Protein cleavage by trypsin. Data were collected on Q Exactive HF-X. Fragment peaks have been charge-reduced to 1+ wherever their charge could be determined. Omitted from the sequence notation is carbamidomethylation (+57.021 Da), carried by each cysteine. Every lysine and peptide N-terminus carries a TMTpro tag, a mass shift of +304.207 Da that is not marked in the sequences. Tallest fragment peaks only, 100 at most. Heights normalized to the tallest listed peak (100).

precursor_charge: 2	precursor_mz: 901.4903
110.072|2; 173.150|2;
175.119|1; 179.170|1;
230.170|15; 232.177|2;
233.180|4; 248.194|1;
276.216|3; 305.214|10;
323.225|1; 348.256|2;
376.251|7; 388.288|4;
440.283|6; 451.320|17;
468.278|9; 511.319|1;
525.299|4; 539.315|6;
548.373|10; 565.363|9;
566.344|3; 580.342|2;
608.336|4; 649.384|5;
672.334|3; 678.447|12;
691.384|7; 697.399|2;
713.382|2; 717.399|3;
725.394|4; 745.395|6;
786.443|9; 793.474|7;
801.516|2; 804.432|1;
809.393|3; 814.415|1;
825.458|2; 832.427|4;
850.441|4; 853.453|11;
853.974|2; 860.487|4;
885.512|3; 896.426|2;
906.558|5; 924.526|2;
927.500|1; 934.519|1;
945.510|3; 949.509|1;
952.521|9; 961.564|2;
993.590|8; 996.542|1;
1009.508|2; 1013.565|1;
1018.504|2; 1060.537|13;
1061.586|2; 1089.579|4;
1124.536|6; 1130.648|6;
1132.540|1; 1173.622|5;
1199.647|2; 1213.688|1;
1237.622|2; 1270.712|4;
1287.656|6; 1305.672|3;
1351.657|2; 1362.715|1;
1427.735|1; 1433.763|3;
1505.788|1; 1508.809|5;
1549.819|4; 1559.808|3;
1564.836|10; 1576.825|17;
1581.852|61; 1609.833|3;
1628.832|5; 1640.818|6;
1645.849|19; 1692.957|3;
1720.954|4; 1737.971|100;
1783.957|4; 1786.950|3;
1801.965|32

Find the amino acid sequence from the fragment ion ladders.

The precursor is at m/z 901.4903, its charge is 2+, and its neutral mass is 1800.966 Da.

Stepping through the y ions from the C-terminus, beginning from water plus a proton (19.018):
y1 451.320: +432.302 = K(+304.21)
y2 565.363: +114.043 = N
y3 678.447: +113.084 = L/I
y4 793.474: +115.027 = D
y5 906.558: +113.084 = L/I
y6 993.590: +87.032 = S
y7 1130.648: +137.058 = H
Last y ion to MH+: 671.33 = a gap (residues unknown)

The b-ion series, read from the N-terminus, with a start of 1.007 (one proton):
b1 468.278: +467.271 = Y with the terminal +304.21
b2 525.299: +57.021 = G
b3 672.334: +147.035 = M(+15.99)
b4 809.393: +137.059 = H
b5 896.426: +87.033 = S
b6 1009.508: +113.082 = L/I
b7 1124.536: +115.028 = D
b8 1237.622: +113.086 = L/I
b9 1351.657: +114.035 = N
How far from the last b ion to MH+ minus water? 432.31 = K(+304.21)

Record: peptide YGM[Oxidation]HSLDINK, matched; mass 1800.969 Da, calculated. The masses do not tell L from I, so that choice is not read from the ladders.

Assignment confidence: 99%
Fragment assignments: 451.320 [y1 +K]; 565.363 [y2 +N]; 678.447 [y3 +I]; 793.474 [y4 +D]; 906.558 [y5 +L]; 993.590 [y6 +S]; 1130.648 [y7 +H]; 468.278 [b1 +Y]; 525.299 [b2 +G]; 672.334 [b3 +M[Oxidation]]; 809.393 [b4 +H]; 896.426 [b5 +S]; 1009.508 [b6 +L]; 1124.536 [b7 +D]; 1237.622 [b8 +I]; 1351.657 [b9 +N]; 1213.688 [y8-CH4SO]; 1270.712 [y9-CH4SO]; 608.336 [b3-CH4SO]; 745.395 [b4-CH4SO]; 832.427 [b5-CH4SO]; 945.510 [b6-CH4SO]; 1060.537 [b7-CH4SO]; 1173.622 [b8-CH4SO]; 440.283 [a1]; 1801.965 [precursor]; 110.072 [H immonium]; 305.214 [whole tag]